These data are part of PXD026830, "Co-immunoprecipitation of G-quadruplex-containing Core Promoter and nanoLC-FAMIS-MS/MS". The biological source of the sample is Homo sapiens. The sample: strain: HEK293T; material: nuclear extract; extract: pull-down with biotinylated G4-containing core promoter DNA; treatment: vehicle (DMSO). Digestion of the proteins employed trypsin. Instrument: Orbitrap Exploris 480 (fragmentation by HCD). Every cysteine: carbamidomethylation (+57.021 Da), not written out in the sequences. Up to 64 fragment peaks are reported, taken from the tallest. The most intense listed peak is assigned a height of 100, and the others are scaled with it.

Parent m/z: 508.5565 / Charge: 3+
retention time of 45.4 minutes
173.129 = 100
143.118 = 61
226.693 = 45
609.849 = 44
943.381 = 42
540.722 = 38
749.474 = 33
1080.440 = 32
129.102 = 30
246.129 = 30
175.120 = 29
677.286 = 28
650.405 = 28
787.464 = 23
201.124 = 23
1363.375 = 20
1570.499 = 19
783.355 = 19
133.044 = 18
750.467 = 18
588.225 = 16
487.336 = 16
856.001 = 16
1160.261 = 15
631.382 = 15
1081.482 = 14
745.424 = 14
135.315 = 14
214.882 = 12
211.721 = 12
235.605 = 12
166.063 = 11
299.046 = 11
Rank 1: AVCIHCMNEFSR (prob. 90%)
PTMs: only the fixed ones | Share of listed intensity explained: 31% | From protein: Zinc finger BED domain-containing protein 4 (ZBED4, O75132) | Location: 304-315 | Neutral mass: 1522.648 Da
Fragment annotation: 143.118 a2, 943.381 y7, 540.722 y8++, 1080.440 y8, 175.120 y1, 677.286 y10++, 783.355 y6, 133.044 imm. C(cam)